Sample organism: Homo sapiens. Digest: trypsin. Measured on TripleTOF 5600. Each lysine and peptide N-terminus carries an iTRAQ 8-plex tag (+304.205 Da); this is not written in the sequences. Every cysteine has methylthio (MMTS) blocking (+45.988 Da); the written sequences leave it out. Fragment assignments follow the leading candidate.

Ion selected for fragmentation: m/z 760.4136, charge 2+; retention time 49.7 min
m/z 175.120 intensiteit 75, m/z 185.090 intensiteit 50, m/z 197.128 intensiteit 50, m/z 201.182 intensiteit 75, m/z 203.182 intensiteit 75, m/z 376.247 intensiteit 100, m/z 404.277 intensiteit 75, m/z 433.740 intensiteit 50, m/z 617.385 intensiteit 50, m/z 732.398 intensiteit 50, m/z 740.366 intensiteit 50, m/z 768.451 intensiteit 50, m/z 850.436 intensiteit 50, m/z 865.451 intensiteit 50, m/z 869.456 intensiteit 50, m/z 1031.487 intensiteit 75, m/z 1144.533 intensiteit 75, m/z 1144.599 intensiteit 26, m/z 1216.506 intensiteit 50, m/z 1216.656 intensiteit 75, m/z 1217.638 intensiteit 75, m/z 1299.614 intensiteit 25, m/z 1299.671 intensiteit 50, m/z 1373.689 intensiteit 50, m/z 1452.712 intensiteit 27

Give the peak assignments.
| m/z | ion |
|---|---|
| 175.120 | y1 |
| 740.366 | y6 |
| 1031.487 | y8 |
| 376.247 | b1 |
| 617.385 | b3 |
| 1216.656 | b8 |

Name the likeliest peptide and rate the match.
ALQYAFFAER - confident, 99%

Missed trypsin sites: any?
No, none.